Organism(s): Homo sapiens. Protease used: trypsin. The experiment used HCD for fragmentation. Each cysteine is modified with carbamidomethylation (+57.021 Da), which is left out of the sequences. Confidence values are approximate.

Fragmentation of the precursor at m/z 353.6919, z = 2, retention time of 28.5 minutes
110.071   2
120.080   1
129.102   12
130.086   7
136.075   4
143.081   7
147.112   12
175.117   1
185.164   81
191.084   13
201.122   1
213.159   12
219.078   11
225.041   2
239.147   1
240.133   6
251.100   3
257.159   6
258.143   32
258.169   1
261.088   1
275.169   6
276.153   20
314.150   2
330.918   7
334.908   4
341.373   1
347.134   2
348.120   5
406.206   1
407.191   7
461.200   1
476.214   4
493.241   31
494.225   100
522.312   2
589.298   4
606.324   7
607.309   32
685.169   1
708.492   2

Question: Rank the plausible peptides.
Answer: VISMEK
Reliability: very high

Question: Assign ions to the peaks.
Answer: 129.102 is y1-H2O, 130.086 is y1-NH3, 147.112 is y1, 185.164 is a2, 191.084 is SM-CO internal, 201.122 is IS internal, 213.159 is b2, 219.078 is SM internal, 258.143 is y2-H2O, 261.088 is ME internal, 276.153 is y2, 348.120 is SME internal, 407.191 is y3, 461.200 is ISME internal, 476.214 is y4-H2O, 494.225 is y4, 589.298 is y5-H2O, 607.309 is y5

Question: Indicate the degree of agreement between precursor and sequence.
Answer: The theoretical m/z is 353.6938, which gives an error of -5.5 ppm.

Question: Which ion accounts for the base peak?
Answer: m/z 494.225 is identified as y4, representing the last 4 residues (SMEK), charge 1+.